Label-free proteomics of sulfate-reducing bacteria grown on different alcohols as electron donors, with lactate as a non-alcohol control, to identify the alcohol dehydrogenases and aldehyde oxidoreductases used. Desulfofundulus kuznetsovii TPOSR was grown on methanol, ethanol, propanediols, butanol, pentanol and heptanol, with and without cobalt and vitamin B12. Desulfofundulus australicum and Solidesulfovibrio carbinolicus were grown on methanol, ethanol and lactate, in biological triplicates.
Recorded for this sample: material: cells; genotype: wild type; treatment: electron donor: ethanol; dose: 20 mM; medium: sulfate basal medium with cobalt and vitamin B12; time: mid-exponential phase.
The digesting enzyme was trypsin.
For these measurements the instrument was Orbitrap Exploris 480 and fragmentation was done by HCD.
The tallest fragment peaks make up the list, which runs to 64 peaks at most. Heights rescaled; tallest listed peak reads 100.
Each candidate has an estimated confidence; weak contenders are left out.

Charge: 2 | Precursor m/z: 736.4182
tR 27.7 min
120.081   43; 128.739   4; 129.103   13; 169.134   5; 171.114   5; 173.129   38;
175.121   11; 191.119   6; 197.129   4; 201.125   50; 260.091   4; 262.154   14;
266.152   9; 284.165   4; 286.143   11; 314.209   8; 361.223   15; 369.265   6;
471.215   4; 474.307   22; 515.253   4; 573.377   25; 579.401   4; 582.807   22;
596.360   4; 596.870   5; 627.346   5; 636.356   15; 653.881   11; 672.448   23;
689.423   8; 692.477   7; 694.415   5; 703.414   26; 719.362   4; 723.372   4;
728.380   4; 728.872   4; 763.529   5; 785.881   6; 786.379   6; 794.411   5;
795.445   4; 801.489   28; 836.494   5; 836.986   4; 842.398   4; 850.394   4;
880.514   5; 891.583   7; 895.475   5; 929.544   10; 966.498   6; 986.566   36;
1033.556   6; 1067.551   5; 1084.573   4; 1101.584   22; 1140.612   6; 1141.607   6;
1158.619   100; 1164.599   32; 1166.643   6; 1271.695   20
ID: SLIGDGQEVVIVSR - secure
Modified residues: none | Monoisotopic mass: 1470.8042 Da | Backbone bonds with an ion: 12 of 13 | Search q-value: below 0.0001 | Observed mass: 1470.822 Da
Ion assignments:
171.114 internal-IG
173.129 a2
175.121 y1
201.125 b2
262.154 y2
286.143 internal-IGD
314.209 b3
361.223 y3
474.307 y4
573.377 y5
627.346 y12-H2O 2+
636.356 y12 2+
672.448 y6
801.489 y7
929.544 y8
986.566 y9
1084.573 y10-NH3
1101.584 y10
1140.612 y11-H2O
1141.607 y11-NH3
1158.619 y11
1271.695 y12
Further peaks fit a co-eluting peptide: VIRPILAQKGDDVPVSAFAENGSFPTATAQYEKR/5 at m/z 735.99, with b3 369.265, b5 579.401, b7 763.529, b8 891.583, y7 895.475, y9 1067.551